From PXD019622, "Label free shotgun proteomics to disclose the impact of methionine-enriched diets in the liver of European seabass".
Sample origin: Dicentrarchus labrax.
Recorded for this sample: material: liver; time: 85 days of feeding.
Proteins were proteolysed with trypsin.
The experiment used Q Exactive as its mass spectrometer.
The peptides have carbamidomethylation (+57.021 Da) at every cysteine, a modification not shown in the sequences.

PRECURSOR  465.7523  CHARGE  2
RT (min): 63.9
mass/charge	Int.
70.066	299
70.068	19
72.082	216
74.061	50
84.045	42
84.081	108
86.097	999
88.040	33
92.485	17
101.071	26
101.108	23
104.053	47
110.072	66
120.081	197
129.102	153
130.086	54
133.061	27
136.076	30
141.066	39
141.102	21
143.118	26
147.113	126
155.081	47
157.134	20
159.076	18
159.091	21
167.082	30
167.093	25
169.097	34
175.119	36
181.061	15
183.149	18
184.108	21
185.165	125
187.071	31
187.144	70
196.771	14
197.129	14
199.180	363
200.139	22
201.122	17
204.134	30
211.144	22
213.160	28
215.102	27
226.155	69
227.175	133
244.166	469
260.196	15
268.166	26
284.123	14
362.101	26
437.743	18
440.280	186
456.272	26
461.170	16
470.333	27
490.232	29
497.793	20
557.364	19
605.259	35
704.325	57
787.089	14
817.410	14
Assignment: LLVDMDPK
Match confidence: 0.99
Elemental formula: C41H71N9O13S | Mass error: +0.9 ppm | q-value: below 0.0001 | Measured neutral mass: 929.490 Da
Fragment assignments:
m/z 70.07: Imm-P
m/z 72.08: Imm-V
m/z 84.08: Imm-K-NH3
m/z 86.10: Imm-L/I
m/z 88.04: Imm-D
m/z 101.11: Imm-K
m/z 104.05: Imm-M
m/z 129.10: y1-H2O
m/z 130.09: y1-NH3
m/z 147.11: y1
m/z 185.17: int LV-CO
m/z 199.18: a2
m/z 213.16: int LV
m/z 215.10: int VD
m/z 226.16: y2-H2O
m/z 227.18: b2
m/z 244.17: y2
m/z 362.10: int DMD
m/z 461.17: int VDMD
m/z 490.23: y4
m/z 605.26: y5
m/z 704.33: y6
m/z 817.41: y7